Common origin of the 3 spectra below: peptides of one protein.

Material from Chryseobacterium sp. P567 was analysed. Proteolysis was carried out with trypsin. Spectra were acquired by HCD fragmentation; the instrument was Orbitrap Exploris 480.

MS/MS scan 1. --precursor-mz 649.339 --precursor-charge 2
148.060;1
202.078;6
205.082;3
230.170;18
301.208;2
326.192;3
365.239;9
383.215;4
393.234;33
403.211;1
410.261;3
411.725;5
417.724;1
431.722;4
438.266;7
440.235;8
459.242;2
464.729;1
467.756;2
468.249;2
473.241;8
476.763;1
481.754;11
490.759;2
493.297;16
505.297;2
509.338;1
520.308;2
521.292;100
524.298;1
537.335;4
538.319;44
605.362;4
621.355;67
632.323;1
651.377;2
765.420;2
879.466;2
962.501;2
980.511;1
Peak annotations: 148.060 y1 +E | 205.082 y2 +G | 301.208 b1 +[TMT6plex]-A | 438.266 b2 +H | 537.335 b3 +V | 651.377 b4 +N | 765.420 b5 +N | 383.215 b5++ | 411.725 b6++ +G | 879.466 b7 +G | 440.235 b7++ | 980.511 b8 +T | 490.759 b8++ | 403.211 b6-NH3++ | 431.722 b7-NH3++ | 962.501 b8-H2O | 481.754 b8-H2O++ | 509.338 a3 | 230.170 intact tag
Sequences that fit:
1. [TMT6plex]-AHVNNGGTLGE 0.99

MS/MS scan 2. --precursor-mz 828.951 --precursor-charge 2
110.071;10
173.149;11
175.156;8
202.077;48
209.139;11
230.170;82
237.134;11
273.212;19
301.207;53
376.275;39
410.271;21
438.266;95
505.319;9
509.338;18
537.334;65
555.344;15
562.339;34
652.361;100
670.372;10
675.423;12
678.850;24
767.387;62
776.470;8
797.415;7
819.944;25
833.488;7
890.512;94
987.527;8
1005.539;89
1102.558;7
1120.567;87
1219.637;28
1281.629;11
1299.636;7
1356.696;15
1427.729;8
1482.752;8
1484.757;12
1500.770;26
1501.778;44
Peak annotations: 376.275 y1 +K[TMT6plex] | 505.319 y2 +E | 562.339 y3 +G | 675.423 y4 +L | 776.470 y5 +T | 833.488 y6 +G | 890.512 y7 +G | 1005.539 y8 +N[Deamidated] | 1120.567 y9 +N[Deamidated] | 1219.637 y10 +V | 1356.696 y11 +H | 678.850 y11++ | 301.207 b1 +[TMT6plex]-A | 438.266 b2 +H | 537.334 b3 +V | 652.361 b4 +N[Deamidated] | 767.387 b5 +N[Deamidated] | 1281.629 b11 | 987.527 y8-H2O | 1102.558 y9-H2O | 273.212 a1 | 410.271 a2 | 509.338 a3 | 819.944 prec-H2O++ | 209.139 internal HV-CO | 237.134 internal HV | 110.071 imm(H) | 230.170 intact tag
Sequences that fit:
1. [TMT6plex]-AHVN[Deamidated]N[Deamidated]GGTLGEK[TMT6plex] 0.99

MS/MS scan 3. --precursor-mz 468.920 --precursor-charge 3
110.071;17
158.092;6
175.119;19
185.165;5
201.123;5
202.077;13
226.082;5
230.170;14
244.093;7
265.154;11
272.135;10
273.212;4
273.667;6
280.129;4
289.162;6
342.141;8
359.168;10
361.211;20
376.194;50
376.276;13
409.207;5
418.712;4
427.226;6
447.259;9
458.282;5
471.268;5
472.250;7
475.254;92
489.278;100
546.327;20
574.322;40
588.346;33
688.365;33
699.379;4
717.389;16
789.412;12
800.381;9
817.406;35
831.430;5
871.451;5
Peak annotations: 175.119 y1 +R | 289.162 y2 +N | 376.194 y3 +S | 489.278 y4 +I | 588.346 y5 +V | 717.389 y6 +E | 831.430 y7 +N | 361.211 b1 +[TMT6plex]-M | 475.254 b2 +N | 574.322 b3 +V | 688.365 b4 +N | 817.406 b5 +E | 158.092 y1-NH3 | 272.135 y2-NH3 | 359.168 y3-NH3 | 471.268 y4-H2O | 472.250 y4-NH3 | 699.379 y6-H2O | 800.381 b5-NH3 | 447.259 a2 | 546.327 a3 | 789.412 a5 | 201.123 internal IS | 226.082 internal NE-H2O | 244.093 internal NE | 230.170 intact tag
Sequences that fit:
1. [TMT6plex]-MNVNEVISNR 0.99

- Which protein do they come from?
  Fumarate hydratase class II (fumC, A0A411DP64, Chryseobacterium indologenes).

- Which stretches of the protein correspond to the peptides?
  MNVNEVISNR (104-113), AHVNNGGTLGE (114-124), AHVNNGGTLGEK (114-125).

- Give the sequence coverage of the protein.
  22 of 464 residues covered (5%).